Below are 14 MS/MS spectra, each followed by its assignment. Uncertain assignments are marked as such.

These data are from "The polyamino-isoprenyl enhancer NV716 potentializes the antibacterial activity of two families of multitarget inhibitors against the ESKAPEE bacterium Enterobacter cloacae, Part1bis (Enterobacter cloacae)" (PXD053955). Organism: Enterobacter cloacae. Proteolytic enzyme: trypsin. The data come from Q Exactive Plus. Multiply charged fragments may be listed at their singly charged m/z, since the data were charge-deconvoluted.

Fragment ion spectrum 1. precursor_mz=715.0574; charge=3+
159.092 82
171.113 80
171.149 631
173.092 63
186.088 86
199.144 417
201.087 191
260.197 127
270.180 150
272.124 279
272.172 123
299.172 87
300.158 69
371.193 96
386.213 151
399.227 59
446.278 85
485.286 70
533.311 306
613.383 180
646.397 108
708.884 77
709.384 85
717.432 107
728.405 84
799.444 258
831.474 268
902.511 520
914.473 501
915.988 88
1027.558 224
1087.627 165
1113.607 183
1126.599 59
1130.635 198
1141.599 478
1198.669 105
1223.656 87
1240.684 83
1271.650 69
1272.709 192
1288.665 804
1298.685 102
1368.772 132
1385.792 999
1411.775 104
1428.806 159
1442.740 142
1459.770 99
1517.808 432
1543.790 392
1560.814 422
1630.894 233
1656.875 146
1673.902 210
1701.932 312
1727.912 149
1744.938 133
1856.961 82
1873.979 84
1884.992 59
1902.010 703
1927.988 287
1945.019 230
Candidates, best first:
- VVADAITK[Carbamyl]FNIDAEKVNPR	30%
Explained peaks: 272.17 -> y(2) | 386.21 -> y(3) | 485.29 -> y(4) | 613.38 -> y(5) | 1873.98 -> y(16) | 1945.02 -> y(17) | 199.14 -> b(2) | 270.18 -> b(3) | 1856.96 -> y(16)-17 | 1927.99 -> y(17)-17 | 1198.67 -> b(11)-17 | 171.15 -> a(2) | 709.38 -> parent-17(3+)

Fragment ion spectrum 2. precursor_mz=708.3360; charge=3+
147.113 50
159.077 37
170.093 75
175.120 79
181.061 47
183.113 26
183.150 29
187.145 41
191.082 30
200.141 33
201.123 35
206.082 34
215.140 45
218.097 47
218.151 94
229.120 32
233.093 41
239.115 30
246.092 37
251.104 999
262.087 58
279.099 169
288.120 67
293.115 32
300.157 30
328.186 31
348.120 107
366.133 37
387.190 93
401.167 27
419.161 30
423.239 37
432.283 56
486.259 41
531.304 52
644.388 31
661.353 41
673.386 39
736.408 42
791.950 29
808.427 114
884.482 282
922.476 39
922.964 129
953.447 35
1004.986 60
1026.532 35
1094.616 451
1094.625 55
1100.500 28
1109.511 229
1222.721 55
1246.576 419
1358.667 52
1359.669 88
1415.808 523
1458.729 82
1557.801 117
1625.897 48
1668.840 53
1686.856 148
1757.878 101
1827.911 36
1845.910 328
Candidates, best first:
- DYSAEVVLHGEN[Deamidated]FNDTIAK	80%
Explained peaks: 147.11 -> y(1) | 218.15 -> y(2) | 432.28 -> y(4) | 661.35 -> y(6) | 808.43 -> y(7) | 1109.51 -> y(10) | 1246.58 -> y(11) | 1359.67 -> y(12) | 1458.73 -> y(13) | 1557.80 -> y(14) | 1686.86 -> y(15) | 1757.88 -> y(16) | 922.96 -> y(17)(2+) | 279.10 -> b(2) | 366.13 -> b(3) | 953.45 -> b(17)(2+) | 200.14 -> y(2)-18 | 201.12 -> y(2)-17 | 1668.84 -> y(15)-18 | 1827.91 -> y(17)-17 | 348.12 -> b(3)-18 | 419.16 -> b(4)-18 | 251.10 -> a(2) | 159.08 -> internal-SA | 187.15 -> internal-TI-28 | 215.14 -> internal-TI | 229.12 -> internal-EV | 288.12 -> internal-SAE | 300.16 -> internal-AEV | 328.19 -> internal-EVV | 387.19 -> internal-SAEV

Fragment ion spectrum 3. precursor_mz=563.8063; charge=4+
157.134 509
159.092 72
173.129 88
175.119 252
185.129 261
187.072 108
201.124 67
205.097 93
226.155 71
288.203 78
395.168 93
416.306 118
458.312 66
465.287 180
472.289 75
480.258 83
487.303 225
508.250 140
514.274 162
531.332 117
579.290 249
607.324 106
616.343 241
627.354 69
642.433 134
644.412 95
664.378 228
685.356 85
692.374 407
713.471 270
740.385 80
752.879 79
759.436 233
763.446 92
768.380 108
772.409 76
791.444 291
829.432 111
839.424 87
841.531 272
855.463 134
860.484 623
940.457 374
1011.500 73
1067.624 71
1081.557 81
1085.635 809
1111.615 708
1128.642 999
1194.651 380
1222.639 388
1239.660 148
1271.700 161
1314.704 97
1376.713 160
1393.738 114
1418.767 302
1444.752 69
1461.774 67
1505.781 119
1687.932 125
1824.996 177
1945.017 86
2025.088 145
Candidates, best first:
- ALAEHGIVFGEPK[Carbamyl]TDIDKIR	80%
Explained peaks: 175.12 -> y(1) | 288.20 -> y(2) | 644.41 -> y(5) | 759.44 -> y(6) | 860.48 -> y(7) | 1128.64 -> y(9) | 1314.70 -> y(11) | 1461.77 -> y(12) | 185.13 -> b(2) | 579.29 -> b(6) | 692.37 -> b(7) | 791.44 -> b(8) | 1111.62 -> y(9)-17 | 1239.66 -> y(10)-18 | 1444.75 -> y(12)-17 | 772.41 -> y(13)-17(2+) | 157.13 -> a(2) | 664.38 -> a(7) | 763.45 -> a(8) | 187.07 -> internal-GE | 205.10 -> internal-FG | 395.17 -> internal-AEHG

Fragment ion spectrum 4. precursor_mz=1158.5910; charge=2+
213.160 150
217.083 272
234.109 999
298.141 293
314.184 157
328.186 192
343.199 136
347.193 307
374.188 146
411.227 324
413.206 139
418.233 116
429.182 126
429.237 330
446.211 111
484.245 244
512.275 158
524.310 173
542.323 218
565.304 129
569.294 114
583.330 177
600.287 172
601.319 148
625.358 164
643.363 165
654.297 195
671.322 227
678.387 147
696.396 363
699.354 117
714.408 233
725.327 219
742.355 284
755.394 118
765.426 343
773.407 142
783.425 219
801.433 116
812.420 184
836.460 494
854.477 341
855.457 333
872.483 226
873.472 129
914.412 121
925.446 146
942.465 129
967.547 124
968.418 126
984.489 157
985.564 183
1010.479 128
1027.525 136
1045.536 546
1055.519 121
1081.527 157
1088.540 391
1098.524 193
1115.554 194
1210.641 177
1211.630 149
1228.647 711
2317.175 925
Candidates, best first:
- IVDTLTASAINEPEAMK[Carbamyl]AALSQ	90%
Mods: carbamylation on K17 | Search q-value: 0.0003 | Order taken from the database: I1-V2, N11-E12, P13-A18, S21-Q22
Explained peaks: 234.11 -> y(2) | 347.19 -> y(3) | 418.23 -> y(4) | 1088.54 -> y(10) | 213.16 -> b(2) | 328.19 -> b(3) | 429.24 -> b(4) | 542.32 -> b(5) | 643.36 -> b(6) | 714.41 -> b(7) | 801.43 -> b(8) | 872.48 -> b(9) | 985.56 -> b(10) | 1228.65 -> b(12) | 217.08 -> y(2)-17 | 773.41 -> y(7)-18 | 600.29 -> y(11)-18(2+) | 411.23 -> b(4)-18 | 524.31 -> b(5)-18 | 625.36 -> b(6)-18 | 696.40 -> b(7)-18 | 783.43 -> b(8)-18 | 854.48 -> b(9)-18 | 967.55 -> b(10)-18 | 1210.64 -> b(12)-18 | 1211.63 -> b(12)-17 | 298.14 -> internal-PEA | 314.18 -> internal-K[Carbamyl]AA | 343.20 -> internal-ASAI | 374.19 -> internal-AMK[Carbamyl] | 429.18 -> internal-PEAM | 671.32 -> internal-PEAMK[Carbamyl]A

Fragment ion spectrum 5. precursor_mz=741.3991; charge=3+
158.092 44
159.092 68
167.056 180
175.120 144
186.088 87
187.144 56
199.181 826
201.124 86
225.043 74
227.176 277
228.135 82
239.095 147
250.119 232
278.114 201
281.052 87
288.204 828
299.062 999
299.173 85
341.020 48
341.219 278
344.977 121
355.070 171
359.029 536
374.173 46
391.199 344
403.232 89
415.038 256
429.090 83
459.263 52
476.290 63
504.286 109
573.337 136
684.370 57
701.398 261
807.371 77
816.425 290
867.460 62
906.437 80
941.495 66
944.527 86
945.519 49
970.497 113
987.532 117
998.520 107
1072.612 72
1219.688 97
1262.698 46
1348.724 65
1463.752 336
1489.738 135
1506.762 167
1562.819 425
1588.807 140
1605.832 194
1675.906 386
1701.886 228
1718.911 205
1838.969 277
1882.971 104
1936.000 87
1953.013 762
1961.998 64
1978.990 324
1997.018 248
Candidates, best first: no confident match

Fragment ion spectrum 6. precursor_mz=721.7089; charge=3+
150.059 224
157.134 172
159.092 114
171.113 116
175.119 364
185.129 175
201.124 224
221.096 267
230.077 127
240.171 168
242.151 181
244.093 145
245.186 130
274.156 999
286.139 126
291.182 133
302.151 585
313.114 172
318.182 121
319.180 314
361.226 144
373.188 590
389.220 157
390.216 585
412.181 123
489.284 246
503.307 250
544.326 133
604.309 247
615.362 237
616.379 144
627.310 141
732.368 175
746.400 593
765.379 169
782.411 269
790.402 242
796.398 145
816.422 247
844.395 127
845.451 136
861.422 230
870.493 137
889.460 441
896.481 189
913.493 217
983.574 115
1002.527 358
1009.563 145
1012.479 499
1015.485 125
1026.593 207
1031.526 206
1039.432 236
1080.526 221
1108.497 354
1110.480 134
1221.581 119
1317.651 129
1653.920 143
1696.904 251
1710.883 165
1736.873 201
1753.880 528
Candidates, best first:
- TGFISHFVIEGEVMAQQLR picked at isotope +1	99%
Mods: none | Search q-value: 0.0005 | Order taken from the database: T1-F7, G11-E12, Q16-L18
Explained peaks: 175.12 -> y(1) | 544.33 -> y(4) | 615.36 -> y(5) | 746.40 -> y(6) | 845.45 -> y(7) | 1031.53 -> y(9) | 790.40 -> b(7) | 889.46 -> b(8) | 1002.53 -> b(9) | 1317.65 -> b(12) | 765.38 -> b(14)-18(2+)

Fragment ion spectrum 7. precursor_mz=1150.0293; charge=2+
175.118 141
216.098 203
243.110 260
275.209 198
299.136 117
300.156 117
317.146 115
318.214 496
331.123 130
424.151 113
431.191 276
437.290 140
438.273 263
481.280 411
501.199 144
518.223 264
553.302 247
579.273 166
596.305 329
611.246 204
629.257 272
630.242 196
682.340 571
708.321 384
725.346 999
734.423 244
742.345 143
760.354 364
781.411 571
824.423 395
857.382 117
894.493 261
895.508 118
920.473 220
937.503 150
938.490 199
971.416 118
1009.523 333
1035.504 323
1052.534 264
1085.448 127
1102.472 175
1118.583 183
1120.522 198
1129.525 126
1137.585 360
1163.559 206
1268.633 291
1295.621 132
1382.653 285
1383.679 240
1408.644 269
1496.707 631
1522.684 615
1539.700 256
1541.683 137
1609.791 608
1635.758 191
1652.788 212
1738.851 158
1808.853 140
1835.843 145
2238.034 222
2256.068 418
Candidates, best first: no confident match

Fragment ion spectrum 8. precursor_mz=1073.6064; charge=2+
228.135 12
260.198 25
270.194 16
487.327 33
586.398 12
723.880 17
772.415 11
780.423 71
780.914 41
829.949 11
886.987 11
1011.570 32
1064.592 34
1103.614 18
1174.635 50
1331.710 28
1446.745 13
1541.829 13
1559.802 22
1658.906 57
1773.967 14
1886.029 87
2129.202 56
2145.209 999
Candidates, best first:
- RLPTQSSQLYGTNLVNLLK picked at isotope +1	90%
Mods: none | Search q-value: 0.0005 | Order taken from the database: R1-L2, P3-L9, G11-N13, L18-K19
Explained peaks: 260.20 -> y(2) | 487.33 -> y(4) | 586.40 -> y(5) | 270.19 -> b(2) | 1011.57 -> b(9) | 1174.64 -> b(10) | 1446.75 -> b(13) | 723.88 -> b(13)(2+) | 1559.80 -> b(14) | 780.42 -> b(14)(2+) | 1658.91 -> b(15) | 829.95 -> b(15)(2+) | 886.99 -> b(16)(2+) | 1886.03 -> b(17) | 1541.83 -> b(14)-18 | 1064.59 -> parent-17(2+) | 2145.21 -> parent

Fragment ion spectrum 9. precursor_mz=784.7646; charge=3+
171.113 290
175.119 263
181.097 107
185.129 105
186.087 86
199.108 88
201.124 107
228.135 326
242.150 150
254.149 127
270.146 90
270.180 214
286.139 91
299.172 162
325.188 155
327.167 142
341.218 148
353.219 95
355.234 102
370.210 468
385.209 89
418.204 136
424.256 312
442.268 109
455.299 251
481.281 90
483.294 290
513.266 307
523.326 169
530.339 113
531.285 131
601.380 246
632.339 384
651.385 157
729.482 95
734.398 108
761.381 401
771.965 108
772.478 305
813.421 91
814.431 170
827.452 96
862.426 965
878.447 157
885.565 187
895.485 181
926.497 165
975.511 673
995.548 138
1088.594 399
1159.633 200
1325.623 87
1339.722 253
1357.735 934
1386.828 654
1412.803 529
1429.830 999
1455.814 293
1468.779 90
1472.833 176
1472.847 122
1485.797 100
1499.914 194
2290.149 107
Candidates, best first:
- AIQGLPTSVQPTALLTETLNER	98%
Mods: none | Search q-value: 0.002 | Protein match: Chromosome partition protein MukB (mukB, A0A330G842) | Order taken from the database: A1-I2, Q3-G4, P6-V9, P11-T12, N20-E21
Explained peaks: 175.12 -> y(1) | 418.20 -> y(3) | 531.29 -> y(4) | 632.34 -> y(5) | 761.38 -> y(6) | 862.43 -> y(7) | 975.51 -> y(8) | 1088.59 -> y(9) | 1159.63 -> y(10) | 1357.74 -> y(12) | 1485.80 -> y(13) | 185.13 -> b(2) | 370.21 -> b(4) | 483.29 -> b(5) | 995.55 -> b(10) | 1339.72 -> y(12)-18 | 1468.78 -> y(13)-17 | 734.40 -> y(13)-18(2+) | 827.45 -> y(15)-18(2+) | 926.50 -> y(17)-18(2+) | 1472.85 -> b(15)-18 | 455.30 -> a(5) | 171.11 -> internal-GL | 181.10 -> internal-PT-18 | 186.09 -> internal-QG | 199.11 -> internal-PT | 228.14 -> internal-VQ | 242.15 -> internal-IQ | 270.15 -> internal-PTA | 286.14 -> internal-PTS | 299.17 -> internal-IQG | 325.19 -> internal-VQP | 327.17 -> internal-QPT | 385.21 -> internal-PTSV | 513.27 -> internal-PTSVQ

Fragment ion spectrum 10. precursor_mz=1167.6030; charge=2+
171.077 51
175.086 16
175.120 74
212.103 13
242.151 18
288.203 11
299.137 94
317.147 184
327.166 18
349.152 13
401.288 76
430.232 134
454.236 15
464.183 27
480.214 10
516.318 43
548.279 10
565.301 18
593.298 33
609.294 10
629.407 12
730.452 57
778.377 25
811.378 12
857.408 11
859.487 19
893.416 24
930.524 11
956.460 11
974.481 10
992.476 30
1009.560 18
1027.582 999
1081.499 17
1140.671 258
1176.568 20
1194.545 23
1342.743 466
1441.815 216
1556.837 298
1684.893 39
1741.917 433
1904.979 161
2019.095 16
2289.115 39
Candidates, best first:
- STQIYGQDVW[Oxidation]LPAETLDLIR	90%
Mods: oxidation on W10 | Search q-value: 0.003 | Protein match: Isocitrate dehydrogenase [NADP] (icd, A0A7H8UIH3) | Order taken from the database: S1-Q3
Explained peaks: 175.12 -> y(1) | 288.20 -> y(2) | 401.29 -> y(3) | 516.32 -> y(4) | 629.41 -> y(5) | 730.45 -> y(6) | 859.49 -> y(7) | 930.52 -> y(8) | 1027.58 -> y(9) | 1140.67 -> y(10) | 1342.74 -> y(11) | 1441.82 -> y(12) | 1556.84 -> y(13) | 1684.89 -> y(14) | 1741.92 -> y(15) | 1904.98 -> y(16) | 317.15 -> b(3) | 430.23 -> b(4) | 593.30 -> b(5) | 778.38 -> b(7) | 893.42 -> b(8) | 992.48 -> b(9) | 1194.55 -> b(10) | 1009.56 -> y(9)-18 | 171.08 -> b(2)-18 | 299.14 -> b(3)-18 | 565.30 -> a(5) | 242.15 -> internal-QI | 349.15 -> internal-YGQ | 464.18 -> internal-YGQD

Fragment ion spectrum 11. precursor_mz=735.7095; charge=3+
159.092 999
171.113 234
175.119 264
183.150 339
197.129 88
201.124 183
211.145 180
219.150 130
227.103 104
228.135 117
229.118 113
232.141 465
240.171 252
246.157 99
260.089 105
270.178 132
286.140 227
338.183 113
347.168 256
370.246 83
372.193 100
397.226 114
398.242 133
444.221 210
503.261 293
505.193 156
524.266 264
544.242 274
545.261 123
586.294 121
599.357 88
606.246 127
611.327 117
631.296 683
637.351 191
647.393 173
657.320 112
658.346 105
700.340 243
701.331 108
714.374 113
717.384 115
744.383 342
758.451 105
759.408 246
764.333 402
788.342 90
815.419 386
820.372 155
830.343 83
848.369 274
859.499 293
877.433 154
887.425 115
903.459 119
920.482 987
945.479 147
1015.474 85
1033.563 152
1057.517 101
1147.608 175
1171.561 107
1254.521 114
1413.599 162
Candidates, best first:
- GLVGAVDSTQENLWPLWYR picked at isotope +1	99%
Mods: none | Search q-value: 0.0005 | Order taken from the database: G1-L2, V3-A5, V6-E11, W14-P15
Explained peaks: 175.12 -> y(1) | 338.18 -> y(2) | 524.27 -> y(3) | 637.35 -> y(4) | 920.48 -> y(6) | 1033.56 -> y(7) | 1147.61 -> y(8) | 171.11 -> b(2) | 398.24 -> b(5) | 1057.52 -> b(11) | 1171.56 -> b(12) | 903.46 -> y(6)-17 | 744.38 -> y(11)-18(2+) | 370.25 -> a(5) | 228.14 -> internal-VGA | 286.14 -> internal-AVD | 397.23 -> internal-LWP | 159.09 -> imm. W

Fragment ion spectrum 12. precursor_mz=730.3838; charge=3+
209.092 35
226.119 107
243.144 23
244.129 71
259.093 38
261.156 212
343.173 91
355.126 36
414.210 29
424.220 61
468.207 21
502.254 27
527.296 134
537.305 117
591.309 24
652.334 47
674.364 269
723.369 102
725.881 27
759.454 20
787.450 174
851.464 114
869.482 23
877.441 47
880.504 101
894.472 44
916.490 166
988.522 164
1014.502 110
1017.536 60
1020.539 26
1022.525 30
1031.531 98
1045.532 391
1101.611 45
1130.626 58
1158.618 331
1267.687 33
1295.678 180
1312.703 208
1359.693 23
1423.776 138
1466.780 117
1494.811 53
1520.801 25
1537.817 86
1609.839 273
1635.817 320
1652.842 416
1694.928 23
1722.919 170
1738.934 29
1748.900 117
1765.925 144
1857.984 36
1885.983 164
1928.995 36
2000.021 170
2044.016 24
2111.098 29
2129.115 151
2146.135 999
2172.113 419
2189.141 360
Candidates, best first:
- RADAIFIEELHK[Carbamyl]ADLYNK	90%
Mods: carbamylation on K12 | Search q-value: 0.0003 | Order taken from the database: R1-D3, N17-K18
Explained peaks: 261.16 -> y(2) | 424.22 -> y(3) | 537.31 -> y(4) | 652.33 -> y(5) | 723.37 -> y(6) | 894.47 -> y(7) | 1031.53 -> y(8) | 343.17 -> b(3) | 414.21 -> b(4) | 527.30 -> b(5) | 674.36 -> b(6) | 787.45 -> b(7) | 916.49 -> b(8) | 1045.53 -> b(9) | 1158.62 -> b(10) | 1295.68 -> b(11) | 1466.78 -> b(12) | 1537.82 -> b(13) | 1652.84 -> b(14) | 1765.93 -> b(15) | 1929.00 -> b(16) | 243.14 -> y(2)-18 | 244.13 -> y(2)-17 | 877.44 -> y(7)-17 | 1014.50 -> y(8)-17 | 1520.80 -> b(13)-17 | 1635.82 -> b(14)-17 | 1748.90 -> b(15)-17 | 759.45 -> a(7) | 1017.54 -> a(9) | 1130.63 -> a(10) | 1267.69 -> a(11) | 2189.14 -> parent | 259.09 -> internal-EE

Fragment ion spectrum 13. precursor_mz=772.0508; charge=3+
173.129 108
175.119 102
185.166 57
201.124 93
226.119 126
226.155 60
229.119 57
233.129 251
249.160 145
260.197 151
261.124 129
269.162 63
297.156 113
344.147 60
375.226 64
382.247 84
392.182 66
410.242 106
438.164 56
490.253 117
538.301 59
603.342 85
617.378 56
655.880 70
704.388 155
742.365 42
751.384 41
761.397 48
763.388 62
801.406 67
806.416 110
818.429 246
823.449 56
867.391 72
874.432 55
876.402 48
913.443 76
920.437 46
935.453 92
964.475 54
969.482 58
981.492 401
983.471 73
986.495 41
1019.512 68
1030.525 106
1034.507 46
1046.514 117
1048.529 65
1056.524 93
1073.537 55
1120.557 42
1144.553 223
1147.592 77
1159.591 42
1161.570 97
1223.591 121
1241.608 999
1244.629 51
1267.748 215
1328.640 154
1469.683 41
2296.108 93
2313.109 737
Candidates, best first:
- GPAAIQK[Carbamyl]NYSPYYNTIDDLK	90%
Mods: carbamylation on K7 | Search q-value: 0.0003 | Protein match: Keratin, type I cytoskeletal 9 (KRT9, P35527) | Order taken from the database: G1-A3, K7-N8, L19-K20
Explained peaks: 260.20 -> y(2) | 375.23 -> y(3) | 490.25 -> y(4) | 603.34 -> y(5) | 704.39 -> y(6) | 818.43 -> y(7) | 981.49 -> y(8) | 1144.55 -> y(9) | 1241.61 -> y(10) | 1328.64 -> y(11) | 226.12 -> b(3) | 297.16 -> b(4) | 410.24 -> b(5) | 538.30 -> b(6) | 823.45 -> b(8) | 1073.54 -> b(10) | 801.41 -> y(7)-17 | 964.48 -> y(8)-17 | 1223.59 -> y(10)-18 | 1120.56 -> y(19)-17(2+) | 806.42 -> b(8)-17 | 969.48 -> b(9)-17 | 1056.52 -> b(10)-17 | 269.16 -> a(4) | 382.25 -> a(5) | 201.12 -> internal-ID-28 | 229.12 -> internal-ID | 233.13 -> internal-PY-28 | 261.12 -> internal-PY | 344.15 -> internal-IDD

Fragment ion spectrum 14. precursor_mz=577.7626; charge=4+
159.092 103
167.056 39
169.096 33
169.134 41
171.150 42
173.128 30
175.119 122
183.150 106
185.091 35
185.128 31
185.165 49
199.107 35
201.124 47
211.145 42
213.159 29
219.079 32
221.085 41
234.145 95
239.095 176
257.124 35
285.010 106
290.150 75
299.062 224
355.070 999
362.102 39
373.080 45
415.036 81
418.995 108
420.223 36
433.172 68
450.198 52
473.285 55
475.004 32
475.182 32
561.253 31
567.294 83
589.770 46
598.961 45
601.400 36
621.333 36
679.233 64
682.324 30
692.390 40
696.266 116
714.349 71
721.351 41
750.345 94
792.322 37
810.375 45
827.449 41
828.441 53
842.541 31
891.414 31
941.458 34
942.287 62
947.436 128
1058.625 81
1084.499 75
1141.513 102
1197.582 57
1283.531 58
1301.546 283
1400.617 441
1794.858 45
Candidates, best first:
- K[Carbamyl]YDMDLVVC[Carbamidomethyl]GHHQDFWSK	60%
- [Carbamyl]-KYDMDLVVC[Carbamidomethyl]GHHQDFWSK	30%
Protein match: Universal stress protein (uspA, A0A094XUP2)
Explained peaks, assuming the first: 234.15 -> y(2) | 420.22 -> y(3) | 567.29 -> y(4) | 682.32 -> y(5) | 810.38 -> y(6) | 947.44 -> y(7) | 1084.50 -> y(8) | 1141.51 -> y(9) | 1301.55 -> y(10) | 1400.62 -> y(11) | 750.35 -> y(12)(2+) | 450.20 -> b(3) | 696.27 -> b(5) | 1283.53 -> y(10)-18 | 433.17 -> b(3)-17 | 679.23 -> b(5)-17 | 792.32 -> b(6)-17 | 362.10 -> internal-DMD | 159.09 -> imm. W